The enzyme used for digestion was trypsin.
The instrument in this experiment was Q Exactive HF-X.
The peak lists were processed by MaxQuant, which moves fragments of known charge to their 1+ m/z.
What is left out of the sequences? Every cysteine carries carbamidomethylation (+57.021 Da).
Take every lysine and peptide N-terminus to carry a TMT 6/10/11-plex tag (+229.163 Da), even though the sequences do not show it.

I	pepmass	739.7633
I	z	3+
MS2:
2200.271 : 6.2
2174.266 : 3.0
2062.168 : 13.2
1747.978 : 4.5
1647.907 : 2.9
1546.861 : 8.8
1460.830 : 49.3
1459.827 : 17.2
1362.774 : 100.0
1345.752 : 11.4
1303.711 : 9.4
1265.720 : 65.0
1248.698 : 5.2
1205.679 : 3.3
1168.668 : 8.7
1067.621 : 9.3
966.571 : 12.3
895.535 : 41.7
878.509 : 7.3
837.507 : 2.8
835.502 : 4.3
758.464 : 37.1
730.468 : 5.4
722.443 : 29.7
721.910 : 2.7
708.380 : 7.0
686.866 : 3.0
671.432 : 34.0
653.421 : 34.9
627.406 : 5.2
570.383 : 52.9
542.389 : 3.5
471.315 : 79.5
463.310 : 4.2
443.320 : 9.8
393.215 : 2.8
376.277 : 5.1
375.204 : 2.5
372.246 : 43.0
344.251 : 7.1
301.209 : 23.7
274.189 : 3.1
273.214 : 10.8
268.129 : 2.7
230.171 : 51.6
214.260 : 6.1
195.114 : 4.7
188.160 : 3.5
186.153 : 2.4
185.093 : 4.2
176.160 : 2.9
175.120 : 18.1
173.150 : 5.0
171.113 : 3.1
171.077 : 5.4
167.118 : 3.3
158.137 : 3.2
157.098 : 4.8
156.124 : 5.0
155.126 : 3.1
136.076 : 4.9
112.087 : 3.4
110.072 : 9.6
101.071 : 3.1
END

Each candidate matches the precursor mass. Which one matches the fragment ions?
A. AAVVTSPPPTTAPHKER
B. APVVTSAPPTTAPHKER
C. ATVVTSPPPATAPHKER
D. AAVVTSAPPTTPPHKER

Select A (AAVVTSPPPTTAPHKER). Matched fragment ions of the b and y series: 16 for A, 8 for B, 5 for C and 11 for D.

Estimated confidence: confident
Explained peaks:
mz,ion
1362.774,y(10)
471.315,b(3)
1265.720,y(9)
570.383,b(4)
230.171,intact tag
372.246,b(2)
895.535,y(5)
758.464,b(6)
653.421,b(5)-H2O
671.432,b(5)
301.209,b(1)
175.120,y(1)
1459.827,y(11)
966.571,y(6)
1345.752,y(10)-NH3
273.214,a(1)
443.320,a(3)
110.072,imm(H)
1067.621,y(7)
1546.861,y(12)
1168.668,y(8)
878.509,y(5)-NH3
344.251,a(2)
730.468,a(6)
1248.698,y(9)-NH3
157.098,internal SP-CO
195.114,internal PP
185.093,internal SP
542.389,a(4)
112.087,imm(R-NH3)
167.118,internal PP-CO
171.113,internal AV
1647.907,y(13)
393.215,internal PPPT
837.507,b(7)-H2O
721.910,y(11)-NH3++